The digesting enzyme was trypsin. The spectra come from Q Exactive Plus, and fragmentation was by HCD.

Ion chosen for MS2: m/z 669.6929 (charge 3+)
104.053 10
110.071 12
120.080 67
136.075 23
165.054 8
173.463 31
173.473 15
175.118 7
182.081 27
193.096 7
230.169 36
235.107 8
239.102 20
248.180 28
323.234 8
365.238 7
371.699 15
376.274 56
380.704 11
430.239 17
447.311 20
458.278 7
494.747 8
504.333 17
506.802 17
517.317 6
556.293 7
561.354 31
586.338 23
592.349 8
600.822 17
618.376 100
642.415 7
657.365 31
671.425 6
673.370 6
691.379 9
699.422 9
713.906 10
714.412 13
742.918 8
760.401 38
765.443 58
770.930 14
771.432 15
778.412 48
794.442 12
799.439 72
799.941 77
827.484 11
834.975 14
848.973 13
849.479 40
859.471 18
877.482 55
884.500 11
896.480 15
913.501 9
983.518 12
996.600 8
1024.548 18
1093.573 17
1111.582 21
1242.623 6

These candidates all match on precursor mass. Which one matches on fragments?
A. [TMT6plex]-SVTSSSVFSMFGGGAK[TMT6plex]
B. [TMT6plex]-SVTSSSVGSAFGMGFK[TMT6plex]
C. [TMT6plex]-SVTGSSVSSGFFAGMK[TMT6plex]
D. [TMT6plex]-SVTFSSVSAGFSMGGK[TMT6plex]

Option A, [TMT6plex]-SVTSSSVFSMFGGGAK[TMT6plex]. Matches (b and y ions) = 15 for A, 5 for B, 2 for C and 4 for D.

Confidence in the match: 0.99
Peak annotations: 104.05 Imm-M | 120.08 Imm-F | 230.17 cleaved tag | 235.11 int(FS) | 376.27 y1 | 447.31 y2 | 504.33 y3 | 517.32 b3 | 561.35 y4 | 586.34 b4-H2O | 618.38 y5 | 673.37 b5-H2O | 691.38 b5 | 760.40 b6-H2O | 765.44 y6 | 778.41 b6 | 859.47 b7-H2O | 877.48 b7 | 896.48 y7 | 983.52 y8 | 1024.55 b8 | 1093.57 b9-H2O | 1111.58 b9 | 1242.62 b10